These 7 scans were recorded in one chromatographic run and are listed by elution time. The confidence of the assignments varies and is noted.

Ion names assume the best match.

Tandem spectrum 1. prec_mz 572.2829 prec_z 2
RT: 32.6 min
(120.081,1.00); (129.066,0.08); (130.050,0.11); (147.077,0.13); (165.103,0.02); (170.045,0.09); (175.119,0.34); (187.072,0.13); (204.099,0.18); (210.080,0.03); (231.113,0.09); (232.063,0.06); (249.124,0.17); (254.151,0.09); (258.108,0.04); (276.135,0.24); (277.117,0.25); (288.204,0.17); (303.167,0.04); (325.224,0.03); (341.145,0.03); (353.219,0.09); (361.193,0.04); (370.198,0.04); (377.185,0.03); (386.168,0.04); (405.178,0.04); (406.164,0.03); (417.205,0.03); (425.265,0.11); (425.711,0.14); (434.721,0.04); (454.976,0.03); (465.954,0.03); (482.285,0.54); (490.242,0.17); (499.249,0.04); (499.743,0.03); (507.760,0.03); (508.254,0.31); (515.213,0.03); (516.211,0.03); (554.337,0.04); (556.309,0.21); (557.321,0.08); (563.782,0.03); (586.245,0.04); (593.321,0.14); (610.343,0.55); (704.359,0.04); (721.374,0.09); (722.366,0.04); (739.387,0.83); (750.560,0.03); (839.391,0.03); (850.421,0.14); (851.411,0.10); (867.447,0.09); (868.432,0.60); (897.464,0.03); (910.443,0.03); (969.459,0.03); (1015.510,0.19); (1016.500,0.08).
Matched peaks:
175.119 y1
288.204 y2
425.265 y3
482.285 y4
610.343 y5
739.387 y6
370.198 y6++
868.432 y7
434.721 y7++
1015.510 y8
508.254 y8++
129.066 b2
276.135 b3
405.178 b4
593.321 y5-NH3
721.374 y6-H2O
722.366 y6-NH3
361.193 y6-H2O++
850.421 y7-H2O
851.411 y7-NH3
425.711 y7-H2O++
499.249 y8-H2O++
499.743 y8-NH3++
516.211 b5-H2O
377.185 a4
249.124 FQ(deam)-CO internal
258.108 EQ internal
277.117 FQ(deam) internal
406.164 FQ(deam)E internal
120.081 Imm-F
Top hit: GAFQ(deam)EQGHLR
Est. probability: 0.99
Chemical formula: C49H74N16O16
Calculated mass: 1142.5469 Da
Backbone bonds with an ion: 8 of 9
Protein match: Transforming growth factor beta activator LRRC33 (NRROS, Q86YC3)
Location: 99-108
Measured neutral mass: 1142.551 Da

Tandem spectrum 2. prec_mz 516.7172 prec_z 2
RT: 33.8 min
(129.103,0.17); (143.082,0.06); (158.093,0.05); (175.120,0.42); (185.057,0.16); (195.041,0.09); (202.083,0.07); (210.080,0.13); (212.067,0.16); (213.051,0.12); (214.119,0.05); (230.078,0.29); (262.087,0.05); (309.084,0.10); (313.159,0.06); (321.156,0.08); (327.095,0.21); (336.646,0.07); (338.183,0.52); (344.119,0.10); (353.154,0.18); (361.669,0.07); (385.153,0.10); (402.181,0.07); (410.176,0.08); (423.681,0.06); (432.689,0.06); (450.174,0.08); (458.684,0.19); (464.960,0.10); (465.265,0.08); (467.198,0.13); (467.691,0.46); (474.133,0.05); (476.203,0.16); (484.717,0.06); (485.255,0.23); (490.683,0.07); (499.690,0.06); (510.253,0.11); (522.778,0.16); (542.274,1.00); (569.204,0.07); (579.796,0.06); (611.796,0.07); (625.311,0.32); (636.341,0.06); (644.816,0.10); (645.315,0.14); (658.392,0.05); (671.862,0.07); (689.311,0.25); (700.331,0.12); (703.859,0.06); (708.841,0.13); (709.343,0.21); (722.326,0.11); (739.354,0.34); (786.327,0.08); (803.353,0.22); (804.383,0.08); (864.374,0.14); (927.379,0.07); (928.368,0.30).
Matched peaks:
175.120 y1
338.183 y2
485.255 y3
542.274 y4
689.311 y5
803.353 y6
402.181 y6++
230.078 b2
344.119 b3
158.093 y1-NH3
321.156 y2-NH3
625.311 y5-CH4SO
336.646 y5-NH3++
739.354 y6-CH4SO
786.327 y6-NH3
212.067 b2-H2O
213.051 b2-NH3
327.095 b3-NH3
474.133 b4-NH3
202.083 a2
484.717 parent-CH4SO++
262.087 NM(ox) internal
Top hit: DNNM(ox)GFYR
Est. probability: 0.99
Chemical formula: C43H61N13O15S
Calculated mass: 1031.4131 Da
Backbone bonds with an ion: 6 of 7
Protein match: Transforming growth factor beta activator LRRC33 (NRROS, Q86YC3)
Location: 281-288
Measured neutral mass: 1031.420 Da

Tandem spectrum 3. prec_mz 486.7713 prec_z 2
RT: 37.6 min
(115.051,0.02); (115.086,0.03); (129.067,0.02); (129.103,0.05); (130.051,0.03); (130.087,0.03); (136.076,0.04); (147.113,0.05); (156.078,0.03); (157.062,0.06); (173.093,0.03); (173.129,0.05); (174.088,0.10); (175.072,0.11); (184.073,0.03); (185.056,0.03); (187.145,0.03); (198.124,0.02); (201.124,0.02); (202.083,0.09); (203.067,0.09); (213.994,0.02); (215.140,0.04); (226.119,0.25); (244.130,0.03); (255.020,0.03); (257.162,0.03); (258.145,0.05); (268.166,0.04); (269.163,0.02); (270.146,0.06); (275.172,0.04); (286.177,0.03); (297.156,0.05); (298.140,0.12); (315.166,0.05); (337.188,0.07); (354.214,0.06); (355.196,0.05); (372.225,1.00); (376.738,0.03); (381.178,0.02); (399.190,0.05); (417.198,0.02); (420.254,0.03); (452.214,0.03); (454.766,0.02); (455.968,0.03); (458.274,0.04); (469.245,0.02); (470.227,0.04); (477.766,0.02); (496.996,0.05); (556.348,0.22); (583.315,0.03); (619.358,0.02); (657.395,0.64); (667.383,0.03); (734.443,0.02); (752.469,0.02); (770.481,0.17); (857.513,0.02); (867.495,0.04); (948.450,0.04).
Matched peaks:
147.113 y1
275.172 y2
372.225 y3
556.348 y5
657.395 y6
770.481 y7
857.513 y8
203.067 b2
417.198 b4
129.103 y1-H2O
130.087 y1-NH3
257.162 y2-H2O
258.145 y2-NH3
354.214 y3-H2O
355.196 y3-NH3
752.469 y7-H2O
376.738 y7-H2O++
420.254 y8-H2O++
185.056 b2-H2O
298.140 b3-H2O
399.190 b4-H2O
470.227 b5-H2O
583.315 b6-H2O
175.072 a2
477.766 parent-H2O++
173.093 TA internal
173.129 SL-CO internal
187.145 LT-CO internal
198.124 PQ-CO internal
201.124 SL internal
215.140 LT internal
226.119 PQ internal
268.166 LTA-H2O internal
286.177 LTA internal
Top hit: N(deam)SLTALPQK
Est. probability: 0.55
Other possibilities: NSLTALPQK at M+1 [0.35]
A deamidated peptide is hard to tell from a heavier isotope of the unmodified one.
Protein match: Transforming growth factor beta activator LRRC33 (NRROS, Q86YC3)
Location: 568-576
Measured neutral mass: 971.528 Da

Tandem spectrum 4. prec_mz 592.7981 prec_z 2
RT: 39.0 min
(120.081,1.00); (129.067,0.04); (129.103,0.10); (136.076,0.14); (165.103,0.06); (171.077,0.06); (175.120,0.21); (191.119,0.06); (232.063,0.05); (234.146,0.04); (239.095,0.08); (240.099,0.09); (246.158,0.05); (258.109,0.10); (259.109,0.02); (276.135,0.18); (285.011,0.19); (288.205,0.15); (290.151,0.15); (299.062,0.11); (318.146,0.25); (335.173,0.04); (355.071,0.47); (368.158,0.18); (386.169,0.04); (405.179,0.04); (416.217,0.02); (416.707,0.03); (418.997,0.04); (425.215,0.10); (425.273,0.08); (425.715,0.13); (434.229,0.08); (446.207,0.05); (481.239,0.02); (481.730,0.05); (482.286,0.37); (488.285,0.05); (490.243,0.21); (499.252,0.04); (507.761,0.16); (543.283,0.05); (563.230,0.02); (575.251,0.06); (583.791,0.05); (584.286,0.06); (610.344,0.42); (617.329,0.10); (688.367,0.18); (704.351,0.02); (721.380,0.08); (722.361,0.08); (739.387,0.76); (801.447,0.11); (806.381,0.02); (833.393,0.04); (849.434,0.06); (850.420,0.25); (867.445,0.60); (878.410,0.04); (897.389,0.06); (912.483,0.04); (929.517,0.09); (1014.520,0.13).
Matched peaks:
175.120 y1
288.205 y2
482.286 y4
610.344 y5
739.387 y6
867.445 y7
434.229 y7++
1014.520 y8
507.761 y8++
543.283 y9++
171.077 b2
318.146 b3
446.207 b4
575.251 b5
897.389 b8
721.380 y6-H2O
722.361 y6-NH3
849.434 y7-H2O
850.420 y7-NH3
425.715 y7-NH3++
499.252 y8-NH3++
290.151 a3
583.791 parent-H2O++
584.286 parent-NH3++
240.099 QE-H2O internal
258.109 QE internal
276.135 FQ internal
368.158 QEQ-H2O internal
386.169 QEQ internal
405.179 FQE internal
120.081 Imm-F
Top hit: (ac)-GAFQEQGHLR
Est. probability: 0.99
Chemical formula: C51H77N17O16
Calculated mass: 1183.5734 Da
Backbone bonds with an ion: 8 of 9
Protein match: Transforming growth factor beta activator LRRC33 (NRROS, Q86YC3)
Location: 99-108
Measured neutral mass: 1183.582 Da

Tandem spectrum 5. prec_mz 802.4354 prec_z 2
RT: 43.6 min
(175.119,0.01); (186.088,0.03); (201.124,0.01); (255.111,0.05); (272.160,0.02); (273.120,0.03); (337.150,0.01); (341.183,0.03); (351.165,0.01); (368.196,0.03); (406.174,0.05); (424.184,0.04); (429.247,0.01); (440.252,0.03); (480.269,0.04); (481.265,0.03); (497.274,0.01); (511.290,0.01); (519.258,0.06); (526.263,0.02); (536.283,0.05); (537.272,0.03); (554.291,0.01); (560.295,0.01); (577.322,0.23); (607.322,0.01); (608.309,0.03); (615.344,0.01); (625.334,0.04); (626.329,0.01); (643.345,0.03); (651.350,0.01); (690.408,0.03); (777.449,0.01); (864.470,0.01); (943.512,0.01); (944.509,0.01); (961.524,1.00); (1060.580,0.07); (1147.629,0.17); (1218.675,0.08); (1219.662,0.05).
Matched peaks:
175.119 y1
480.269 y4
577.322 y5
690.408 y6
864.470 y8
961.524 y9
481.265 y9++
1147.629 y11
1218.675 y12
186.088 b2
273.120 b3
643.345 b7
560.295 y5-NH3
943.512 y9-H2O
944.509 y9-NH3
255.111 b3-H2O
368.196 b4-H2O
526.263 b6-H2O
625.334 b7-H2O
615.344 a7
201.124 SL internal
272.160 SLA internal
Top hit: GQSLASVPSSLPPHAR
Est. probability: 0.99
Chemical formula: C69H114N22O22
Calculated mass: 1602.8478 Da
Backbone bonds with an ion: 10 of 15
Protein match: Transforming growth factor beta activator LRRC33 (NRROS, Q86YC3)
Location: 45-60
Measured neutral mass: 1602.856 Da

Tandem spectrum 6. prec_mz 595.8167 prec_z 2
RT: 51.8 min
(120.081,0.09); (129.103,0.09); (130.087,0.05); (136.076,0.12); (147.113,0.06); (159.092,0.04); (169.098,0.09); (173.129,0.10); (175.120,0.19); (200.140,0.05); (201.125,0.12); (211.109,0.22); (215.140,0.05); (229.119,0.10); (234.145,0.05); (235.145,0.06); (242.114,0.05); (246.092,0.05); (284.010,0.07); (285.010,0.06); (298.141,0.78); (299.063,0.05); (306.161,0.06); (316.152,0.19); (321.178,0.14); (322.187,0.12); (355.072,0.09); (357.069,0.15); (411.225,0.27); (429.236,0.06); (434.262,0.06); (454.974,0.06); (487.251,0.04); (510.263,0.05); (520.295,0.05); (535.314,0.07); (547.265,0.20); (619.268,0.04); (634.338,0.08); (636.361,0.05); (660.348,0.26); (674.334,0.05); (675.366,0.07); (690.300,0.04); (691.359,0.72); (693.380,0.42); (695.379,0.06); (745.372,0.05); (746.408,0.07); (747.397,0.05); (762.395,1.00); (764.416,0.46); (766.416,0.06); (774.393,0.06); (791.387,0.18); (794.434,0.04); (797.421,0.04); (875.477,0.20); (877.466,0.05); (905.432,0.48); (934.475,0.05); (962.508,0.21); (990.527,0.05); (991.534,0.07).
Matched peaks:
175.120 y1
306.161 y2
520.295 y4
634.338 y5
691.359 y6
762.395 y7
875.477 y8
962.508 y9
229.119 b2
316.152 b3
429.236 b4
674.334 y6-NH3
745.372 y7-NH3
211.109 b2-H2O
298.141 b3-H2O
411.225 b4-H2O
201.125 a2
215.140 TI internal
Top hit: (ac)-SVSLAGNTIMR
Est. probability: 0.99
Chemical formula: C49H87N15O17S
Calculated mass: 1189.6125 Da
Backbone bonds with an ion: 8 of 10
Protein match: Transforming growth factor beta activator LRRC33 (NRROS, Q86YC3)
Location: 161-171
Measured neutral mass: 1189.619 Da

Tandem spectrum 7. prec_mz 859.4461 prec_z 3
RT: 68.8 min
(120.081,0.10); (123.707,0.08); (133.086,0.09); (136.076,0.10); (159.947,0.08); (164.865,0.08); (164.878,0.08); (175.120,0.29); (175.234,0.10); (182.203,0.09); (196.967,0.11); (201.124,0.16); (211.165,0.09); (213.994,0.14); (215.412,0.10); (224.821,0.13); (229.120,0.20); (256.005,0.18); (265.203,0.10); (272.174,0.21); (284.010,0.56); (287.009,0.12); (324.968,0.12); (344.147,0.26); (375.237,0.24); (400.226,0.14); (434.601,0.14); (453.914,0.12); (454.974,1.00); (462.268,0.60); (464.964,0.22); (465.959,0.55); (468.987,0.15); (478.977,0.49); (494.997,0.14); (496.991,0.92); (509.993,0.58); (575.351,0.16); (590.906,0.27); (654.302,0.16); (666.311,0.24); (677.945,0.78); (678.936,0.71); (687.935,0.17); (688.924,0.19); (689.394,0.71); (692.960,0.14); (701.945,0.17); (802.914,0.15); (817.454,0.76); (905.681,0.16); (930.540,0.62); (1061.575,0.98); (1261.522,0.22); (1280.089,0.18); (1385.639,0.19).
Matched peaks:
175.120 y1
375.237 y3
462.268 y4
575.351 y5
689.394 y6
817.454 y7
930.540 y8
1061.575 y9
229.120 b2
400.226 y7-H2O++
654.302 b7-NH3
1385.639 b14-NH3
201.124 a2
Top hit: LDLSGNALTEDMAALMLQNLSSLR
Est. probability: 0.90
Chemical formula: C108H186N30O38S2
Calculated mass: 2575.2986 Da
Backbone bonds with an ion: 9 of 23
Protein match: Transforming growth factor beta activator LRRC33 (NRROS, Q86YC3)
Location: 137-160
Measured neutral mass: 2575.316 Da

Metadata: The sample is from Homo sapiens. Digestion protease: trypsin. Fragmentation mode: HCD.